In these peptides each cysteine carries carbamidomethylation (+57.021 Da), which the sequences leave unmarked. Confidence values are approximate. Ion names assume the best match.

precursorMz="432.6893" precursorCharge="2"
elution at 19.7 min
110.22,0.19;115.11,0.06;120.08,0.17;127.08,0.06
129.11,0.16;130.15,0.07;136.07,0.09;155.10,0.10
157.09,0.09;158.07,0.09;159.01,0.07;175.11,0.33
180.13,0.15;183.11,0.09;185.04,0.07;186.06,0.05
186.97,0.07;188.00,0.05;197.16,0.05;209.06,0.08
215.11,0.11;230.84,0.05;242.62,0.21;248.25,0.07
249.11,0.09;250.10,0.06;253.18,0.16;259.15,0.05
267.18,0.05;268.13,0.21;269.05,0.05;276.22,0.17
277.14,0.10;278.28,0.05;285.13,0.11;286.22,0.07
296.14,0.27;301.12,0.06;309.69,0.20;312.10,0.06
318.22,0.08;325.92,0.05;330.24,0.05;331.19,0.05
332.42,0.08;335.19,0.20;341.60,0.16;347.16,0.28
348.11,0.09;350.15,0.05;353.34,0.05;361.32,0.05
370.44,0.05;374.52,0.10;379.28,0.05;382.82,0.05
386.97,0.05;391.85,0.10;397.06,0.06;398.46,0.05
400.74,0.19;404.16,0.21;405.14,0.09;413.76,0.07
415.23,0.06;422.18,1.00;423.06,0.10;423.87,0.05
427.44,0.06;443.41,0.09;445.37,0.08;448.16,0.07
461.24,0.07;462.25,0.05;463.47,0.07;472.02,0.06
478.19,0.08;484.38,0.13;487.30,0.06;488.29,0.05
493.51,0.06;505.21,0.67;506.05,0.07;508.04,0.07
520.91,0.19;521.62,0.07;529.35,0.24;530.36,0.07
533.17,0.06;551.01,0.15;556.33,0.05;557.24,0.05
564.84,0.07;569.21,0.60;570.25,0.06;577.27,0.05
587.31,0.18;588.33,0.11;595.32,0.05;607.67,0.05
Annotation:
a2: 155.10
y1-H2O: 157.09
y1-NH3: 158.07
y1: 175.11
b2: 183.11
a3: 268.13
y4²⁺: 285.13
b3: 296.14
y2: 335.19
y5²⁺: 341.60
y3-H2O: 404.16
y3: 422.18
y3 M+1: 423.06
y4: 569.21
y4 M+1: 570.25
Rank 1: [-17.0265]-QAIM[+15.9949]SCR, almost certain
Molecular formula: C33H57N11O12S2
Error: +1.3 ppm
Intensity explained: 31%
Cleavages seen: 5 of 6
Source protein: Glutathione-dependent formaldehyde dehydrogenase (HKX05_19815, A0A7Y7QYK4)
Protein positions: 294-300

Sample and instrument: The study covers Rhizobium sp. Leaf68 and Sphingomonas sp. Leaf257. Proteolysis: trypsin. MS2 spectra: HCD, acquired on Orbitrap Fusion. The fragment scans are low resolution (about ±0.5 m/z).